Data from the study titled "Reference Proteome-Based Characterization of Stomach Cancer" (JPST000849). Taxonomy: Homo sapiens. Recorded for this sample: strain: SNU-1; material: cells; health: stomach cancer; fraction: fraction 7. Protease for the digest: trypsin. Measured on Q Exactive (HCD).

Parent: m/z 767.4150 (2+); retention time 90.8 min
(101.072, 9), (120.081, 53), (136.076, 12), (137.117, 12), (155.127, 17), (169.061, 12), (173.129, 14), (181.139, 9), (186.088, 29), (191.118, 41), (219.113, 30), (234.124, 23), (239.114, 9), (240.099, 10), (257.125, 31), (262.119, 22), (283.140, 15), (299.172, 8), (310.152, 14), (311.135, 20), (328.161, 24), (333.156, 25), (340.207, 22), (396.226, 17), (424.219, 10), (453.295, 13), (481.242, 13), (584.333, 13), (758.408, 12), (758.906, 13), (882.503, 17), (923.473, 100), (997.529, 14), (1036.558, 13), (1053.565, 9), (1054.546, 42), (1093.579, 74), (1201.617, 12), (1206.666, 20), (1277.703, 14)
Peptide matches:
1) QGAAIGIPYFTAYR(+6) [0.99]
Chemical formula: C66[13C]6H106N18O19
Calculated mass: 1532.8083 Da
Error: +4.7 ppm
Bond coverage: 7 of 13
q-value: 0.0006
Source protein: Quinone oxidoreductase (CRYZ, Q08257)
Protein positions: 125-138
Organism: Homo sapiens
Residues the ladder does not order: Q1-G2, P8-Y13
Annotation: 101.07 a1 | 120.08 Imm-F | 136.08 Imm-Y | 169.06 b2-NH3 | 181.14 y1 | 186.09 b2 | 239.11 b3-H2O | 240.10 b3-NH3 | 257.13 b3 | 310.15 b4-H2O | 311.14 b4-NH3 | 328.16 b4 | 424.22 b5-NH3 | 481.24 b6-NH3 | 758.41 p-H2O^2+ | 758.91 p-NH3^2+ | 923.47 y7 | 1036.56 y8 | 1093.58 y9 | 1206.67 y10 | 1277.70 y11